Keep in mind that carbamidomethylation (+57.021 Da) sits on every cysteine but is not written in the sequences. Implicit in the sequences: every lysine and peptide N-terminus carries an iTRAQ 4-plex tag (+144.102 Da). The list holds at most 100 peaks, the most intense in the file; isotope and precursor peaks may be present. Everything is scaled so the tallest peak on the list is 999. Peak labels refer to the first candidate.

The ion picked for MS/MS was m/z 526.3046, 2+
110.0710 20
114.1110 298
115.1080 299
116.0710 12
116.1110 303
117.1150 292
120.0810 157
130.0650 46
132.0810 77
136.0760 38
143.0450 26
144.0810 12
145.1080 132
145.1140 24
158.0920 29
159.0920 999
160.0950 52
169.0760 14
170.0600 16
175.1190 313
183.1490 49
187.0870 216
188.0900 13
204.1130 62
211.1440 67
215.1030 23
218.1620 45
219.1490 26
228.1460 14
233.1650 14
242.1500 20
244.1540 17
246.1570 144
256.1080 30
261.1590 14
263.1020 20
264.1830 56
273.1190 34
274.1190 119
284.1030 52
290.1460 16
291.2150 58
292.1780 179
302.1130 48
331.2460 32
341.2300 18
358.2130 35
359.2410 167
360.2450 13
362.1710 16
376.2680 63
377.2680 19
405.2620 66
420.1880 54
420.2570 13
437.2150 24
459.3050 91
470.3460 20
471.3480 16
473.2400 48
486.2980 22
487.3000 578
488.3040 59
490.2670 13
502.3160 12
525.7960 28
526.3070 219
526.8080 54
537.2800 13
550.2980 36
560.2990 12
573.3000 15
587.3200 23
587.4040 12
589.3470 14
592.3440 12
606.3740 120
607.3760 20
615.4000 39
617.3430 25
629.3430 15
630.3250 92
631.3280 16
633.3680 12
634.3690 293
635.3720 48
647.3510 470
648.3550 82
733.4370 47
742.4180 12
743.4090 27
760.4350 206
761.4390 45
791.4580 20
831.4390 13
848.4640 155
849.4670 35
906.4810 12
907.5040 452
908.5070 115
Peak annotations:
175.1190 y1
290.1460 y2
437.2150 y3
550.2980 y4
647.3510 y5
760.4350 y6
292.1780 b1
405.2620 b2
502.3160 b3
615.4000 b4
158.0920 y1-NH3
273.1190 y2-NH3
420.1880 y3-NH3
629.3430 y5-H2O
630.3250 y5-NH3
742.4180 y6-H2O
743.4090 y6-NH3
264.1830 a1
587.4040 a4
526.3070 precursor^2+
358.2130 int PLF
473.2400 int PLFD
120.0810 imm F
145.1080 intact tag
114.1110 reporter ion
115.1080 reporter ion
116.1110 reporter ion
117.1150 reporter ion
526.8080 precursor^2+ iso1
631.3280 y5-NH3 iso1
648.3550 y5 iso1
761.4390 y6 iso1
Leading candidate: FLPLFDR (0.99)
Molecular formula: C49[13C]3H78N11[15N]O11; Calculated monoisotopic mass: 1050.5984 Da; Precursor mass error: -3.6 ppm; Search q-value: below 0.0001; Protein match: 10 kDa heat shock protein, mitochondrial (Hspe1, Q64433); Precursor neutral mass: 1050.595 Da; Order not shown by the fragments: none

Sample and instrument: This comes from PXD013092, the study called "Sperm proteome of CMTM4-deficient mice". Organism: Mus musculus. Sample conditions: material: sperm; itraq mix: Cmtm4 knockout and wild type. The digest was prepared with trypsin. The instrument was Q Exactive.